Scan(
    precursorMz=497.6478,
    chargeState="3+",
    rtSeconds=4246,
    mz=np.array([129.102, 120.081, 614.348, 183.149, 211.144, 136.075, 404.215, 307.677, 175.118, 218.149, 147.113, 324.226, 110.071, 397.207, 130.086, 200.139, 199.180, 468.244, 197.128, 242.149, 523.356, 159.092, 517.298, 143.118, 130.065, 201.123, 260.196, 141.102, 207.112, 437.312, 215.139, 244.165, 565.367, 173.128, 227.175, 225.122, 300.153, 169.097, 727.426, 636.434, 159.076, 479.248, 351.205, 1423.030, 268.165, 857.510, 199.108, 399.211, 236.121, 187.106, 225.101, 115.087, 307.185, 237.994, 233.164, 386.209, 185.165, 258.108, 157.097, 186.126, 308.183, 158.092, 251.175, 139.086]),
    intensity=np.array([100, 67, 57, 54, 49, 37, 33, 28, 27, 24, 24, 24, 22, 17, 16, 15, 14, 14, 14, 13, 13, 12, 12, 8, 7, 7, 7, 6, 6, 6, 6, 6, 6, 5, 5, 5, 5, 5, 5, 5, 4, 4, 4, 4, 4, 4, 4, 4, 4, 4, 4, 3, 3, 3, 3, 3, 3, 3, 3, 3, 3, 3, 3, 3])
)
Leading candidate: AKPLLLQLPIGEAK
Reliability: 99%
PTMs: none
Formula: C70H123N17O18
Calculated mass: 1489.9232 Da
Mass error: -1.1 ppm
Cleavages seen: 9 of 13
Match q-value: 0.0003
Protein: Ribosome-releasing factor 2, mitochondrial (GFM2, Q969S9)
Residues: 217-230
Organism: Homo sapiens
Measured neutral mass: 1489.922 Da
Order taken from the database: A1-K2, P3-L5, G11-E12
Fragment ions:
129.102 y_1-H2O
130.086 y_1-NH3
147.113 y_1
197.128 b_4-NH3²⁺
200.139 b_2
201.123 y_2-NH3
218.149 y_2
258.108 int. GEA
268.165 int. PIG
300.153 int. IGE
307.677 y_6²⁺
324.226 int. PLL
386.209 y_4-H2O
397.207 int. PIGE
404.215 y_4
437.312 int. PLLL
468.244 int. PIGEA
517.298 y_5
523.356 b_5
565.367 int. PLLLQ
614.348 y_6
636.434 b_6
727.426 y_7

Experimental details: organism=Homo sapiens. Sample details: strain: SW1710; material: cultured cells; genotype: HDAC5 overexpression (lentiviral); health: urothelial carcinoma; medium: DMEM GlutaMAX with 10% fetal calf serum. Protease used: trypsin. MS2 spectra: HCD, acquired on Q Exactive.